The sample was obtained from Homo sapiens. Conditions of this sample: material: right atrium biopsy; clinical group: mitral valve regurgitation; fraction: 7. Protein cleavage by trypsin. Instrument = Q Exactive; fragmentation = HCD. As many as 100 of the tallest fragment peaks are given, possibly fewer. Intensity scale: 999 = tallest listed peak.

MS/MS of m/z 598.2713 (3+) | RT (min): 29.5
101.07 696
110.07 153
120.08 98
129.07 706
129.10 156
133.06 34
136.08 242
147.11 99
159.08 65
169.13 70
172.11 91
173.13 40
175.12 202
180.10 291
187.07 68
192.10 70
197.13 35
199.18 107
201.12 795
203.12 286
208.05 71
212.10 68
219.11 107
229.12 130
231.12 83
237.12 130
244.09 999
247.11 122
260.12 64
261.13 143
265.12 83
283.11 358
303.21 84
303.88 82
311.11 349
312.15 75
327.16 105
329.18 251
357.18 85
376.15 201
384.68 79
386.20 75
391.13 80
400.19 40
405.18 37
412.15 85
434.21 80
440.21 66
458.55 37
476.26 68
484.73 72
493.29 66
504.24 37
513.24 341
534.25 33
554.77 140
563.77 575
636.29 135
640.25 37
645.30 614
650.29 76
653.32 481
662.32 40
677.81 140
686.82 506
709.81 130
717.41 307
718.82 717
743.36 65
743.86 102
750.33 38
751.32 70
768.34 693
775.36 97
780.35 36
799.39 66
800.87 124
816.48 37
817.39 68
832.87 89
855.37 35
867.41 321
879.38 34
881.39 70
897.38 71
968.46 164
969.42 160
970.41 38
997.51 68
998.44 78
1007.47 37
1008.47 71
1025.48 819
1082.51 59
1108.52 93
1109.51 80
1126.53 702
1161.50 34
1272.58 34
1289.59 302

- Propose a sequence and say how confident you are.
  GADIM(+15.99)YTGTVDC(+57.02)W(+3.99)RK
Est. probability: 90%
Also possible: nothing close

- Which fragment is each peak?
  101.07 -> a2 | 129.07 -> b2 | 129.10 -> y1-H2O | 136.08 -> Imm-Y | 147.11 -> y1 | 159.08 -> int. TG | 173.13 -> int. TV-CO | 187.07 -> int. AD | 201.12 -> int. TV | 229.12 -> int. DI | 237.12 -> int. YT-CO | 244.09 -> b3 | 247.11 -> int. YT-H2O | 260.12 -> int. TGT | 261.13 -> int. IM(+15.99) | 265.12 -> int. YT | 283.11 -> int. M(+15.99)Y-CO | 303.21 -> y2 | 311.11 -> int. M(+15.99)Y | 327.16 -> y4++ | 329.18 -> a4 | 357.18 -> b4 | 376.15 -> int. DIM(+15.99) | 384.68 -> y5++ | 412.15 -> int. M(+15.99)YT | 434.21 -> y6++ | 440.21 -> b5-CH4SO | 476.26 -> y3-NH3 | 484.73 -> y7++ | 493.29 -> y3 | 504.24 -> y8-H2O++ | 513.24 -> y8++ | 554.77 -> y9-H2O++ | 563.77 -> y9++ | 636.29 -> y4-NH3 | 645.30 -> y10++ | 653.32 -> y4 | 686.82 -> y11-CH4SO++ | 709.81 -> y11-H2O++ | 718.82 -> y11++ | 743.36 -> y12-CH4SO++ | 743.86 -> y12-CH4SO++ iso1 | 750.33 -> y5-H2O | 751.32 -> y5-NH3 | 768.34 -> y5 | 775.36 -> y12++ | 800.87 -> y13-CH4SO++ | 832.87 -> y13++ | 867.41 -> y6 | 968.46 -> y7 | 1108.52 -> y9-H2O | 1109.51 -> y9-NH3 | 1126.53 -> y9 | 1272.58 -> y10-NH3 | 1289.59 -> y10

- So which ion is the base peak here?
  mz=244.09; ion=b3; description=the first 3 residues (GAD), charge 1+

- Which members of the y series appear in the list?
  y1, y2, y3, y4, y5, y6, y7, y8, y9, y10, y11, y12 and y13.